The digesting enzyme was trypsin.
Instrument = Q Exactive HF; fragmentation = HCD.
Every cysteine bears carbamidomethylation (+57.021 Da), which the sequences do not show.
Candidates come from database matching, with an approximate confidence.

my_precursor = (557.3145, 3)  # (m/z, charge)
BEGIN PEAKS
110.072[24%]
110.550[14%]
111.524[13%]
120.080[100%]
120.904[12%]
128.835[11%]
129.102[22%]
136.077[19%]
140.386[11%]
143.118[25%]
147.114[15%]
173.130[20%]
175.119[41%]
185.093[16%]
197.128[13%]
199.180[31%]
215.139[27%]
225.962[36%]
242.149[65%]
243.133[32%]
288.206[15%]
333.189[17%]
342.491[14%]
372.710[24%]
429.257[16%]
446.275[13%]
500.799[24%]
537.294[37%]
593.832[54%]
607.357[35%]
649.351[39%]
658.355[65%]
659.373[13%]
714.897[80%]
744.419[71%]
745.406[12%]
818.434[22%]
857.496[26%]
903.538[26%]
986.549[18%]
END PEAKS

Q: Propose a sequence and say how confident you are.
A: AGLLELSELHAFTLR
Chance of being right: 99%
Alternatives: n/a

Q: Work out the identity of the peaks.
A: 110.072 (imm H); 120.080 (imm F); 175.119 (y(1)); 197.128 (internal TL-H2O); 215.139 (internal TL); 242.149 (b(3)); 243.133 (internal LE); 288.206 (y(2)); 372.710 (y(6)²⁺); 429.257 (y(7)²⁺); 537.294 (y(9)²⁺); 593.832 (y(10)²⁺); 607.357 (y(5)); 649.351 (y(11)-H2O²⁺); 658.355 (y(11)²⁺); 714.897 (y(12)²⁺); 744.419 (y(6)); 857.496 (y(7)); 986.549 (y(8))

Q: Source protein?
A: Alpha-type globin isoform 2 (SMAX5B_020868, A0A2U9CRB9), residues 81 to 95.

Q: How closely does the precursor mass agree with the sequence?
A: Calc. m/z 557.3139, error +1.1 ppm.